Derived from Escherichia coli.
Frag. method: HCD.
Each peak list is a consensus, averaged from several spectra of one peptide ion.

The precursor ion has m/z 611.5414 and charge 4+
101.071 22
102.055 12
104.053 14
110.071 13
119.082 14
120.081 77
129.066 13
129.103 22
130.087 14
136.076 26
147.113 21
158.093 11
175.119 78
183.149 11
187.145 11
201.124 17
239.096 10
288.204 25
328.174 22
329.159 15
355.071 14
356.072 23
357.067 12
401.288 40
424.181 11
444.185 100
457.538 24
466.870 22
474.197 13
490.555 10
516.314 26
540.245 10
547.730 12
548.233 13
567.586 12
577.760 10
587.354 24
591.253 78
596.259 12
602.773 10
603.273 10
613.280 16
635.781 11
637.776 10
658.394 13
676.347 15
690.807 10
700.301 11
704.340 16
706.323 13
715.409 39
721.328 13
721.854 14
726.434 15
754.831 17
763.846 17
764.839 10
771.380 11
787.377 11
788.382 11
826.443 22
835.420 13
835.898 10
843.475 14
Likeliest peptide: RGDDFITLNAEQAMQGAADILR and a potassium ion in place of a proton (+37.956 Da), position not fixed by the fragments
Reliability: 0.99
Other contenders: none
Protein: NADH-quinone oxidoreductase subunit G (nuoG, P33602); Position in protein: 286-307
Explained peaks: 101.07 (imm(Q)) | 104.05 (imm(M)) | 120.08 (imm(F)) | 129.07 (int. GA) | 158.09 (y1-NH3) | 175.12 (y1) | 288.20 (y2) | 329.16 (b3) | 401.29 (y3) | 444.19 (b4) | 516.31 (y4) | 587.35 (y5) | 591.25 (b5) | 635.78 (b11(2+)) | 658.39 (y6) | 676.35 (a6) | 690.81 (b12-H2O(2+)) | 704.34 (b6) | 706.32 (y13(2+)) | 715.41 (y7) | 754.83 (y14-NH3(2+)) | 787.38 (b7-H2O) | 788.38 (b7-H2O iso1) | 826.44 (y8-NH3) | 843.48 (y8)